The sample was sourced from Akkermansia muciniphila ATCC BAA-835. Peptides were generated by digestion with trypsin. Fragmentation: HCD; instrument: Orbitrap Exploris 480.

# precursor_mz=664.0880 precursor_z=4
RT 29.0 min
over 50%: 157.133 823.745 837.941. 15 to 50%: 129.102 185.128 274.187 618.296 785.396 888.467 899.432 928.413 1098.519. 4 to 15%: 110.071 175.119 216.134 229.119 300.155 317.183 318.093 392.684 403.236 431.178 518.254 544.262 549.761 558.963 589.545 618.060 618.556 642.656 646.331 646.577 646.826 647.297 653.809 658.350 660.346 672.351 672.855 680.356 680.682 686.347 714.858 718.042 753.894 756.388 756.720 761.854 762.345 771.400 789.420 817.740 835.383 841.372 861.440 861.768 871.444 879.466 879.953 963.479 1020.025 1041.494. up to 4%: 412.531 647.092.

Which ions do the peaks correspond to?
110.071 → imm H
157.133 → a2
175.119 → y1
185.128 → b2
229.119 → int ID
274.187 → y2
300.155 → b3
318.093 → int DSD
392.684 → y6^2
403.236 → y3
412.531 → y11^3
431.178 → int IDSD
518.254 → y4
549.761 → y10^2
618.060 → y22^4
618.296 → y11^2
642.656 → y17^3
646.331 → y23^4
646.577 → y23^4 iso1
646.826 → y23^4 iso2
647.297 → y5
653.809 → y12^2
680.356 → y18^3
718.042 → y19^3
756.388 → y20^3
756.720 → y20^3 iso1
761.854 → y14^2
785.396 → y21^3
823.745 → y22^3
835.383 → y15^2
841.372 → y7
861.440 → y23^3
861.768 → y23^3 iso1
899.432 → y16^2
928.413 → y8
963.479 → y17^2
1020.025 → y18^2
1041.494 → y9
1098.519 → y10

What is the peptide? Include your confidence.
AIDSDLLKKFSEAHGISGHEDEVR [confident]